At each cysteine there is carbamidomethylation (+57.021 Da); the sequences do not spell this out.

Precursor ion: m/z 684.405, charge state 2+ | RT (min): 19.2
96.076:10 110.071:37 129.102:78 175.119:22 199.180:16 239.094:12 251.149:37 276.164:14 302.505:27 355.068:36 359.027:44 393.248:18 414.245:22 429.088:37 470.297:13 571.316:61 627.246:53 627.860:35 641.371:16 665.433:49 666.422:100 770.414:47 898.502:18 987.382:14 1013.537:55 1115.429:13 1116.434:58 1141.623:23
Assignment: ILKDKENLPAAR (prob. 0.99)
PTMs: none | Theoretical neutral mass: 1366.7932 Da | Backbone bonds with an ion: 8 of 11 | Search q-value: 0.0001 | Taxon: Nasonia vitripennis | Neutral mass: 1366.795 Da
Ion assignments: {"y1": 175.12, "y4": 414.25, "y6": 641.37, "y7": 770.41, "y8": 898.50, "y9": 1013.54, "y10": 1141.62, "y10 2+": 571.32, "y11 2+": 627.86, "b4": 470.30, "a2": 199.18}

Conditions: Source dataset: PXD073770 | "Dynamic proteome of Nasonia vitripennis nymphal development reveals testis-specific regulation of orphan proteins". This sample is of Nasonia vitripennis origin. The peptides result from digestion with trypsin. Note that the instrument was Q Exactive HF.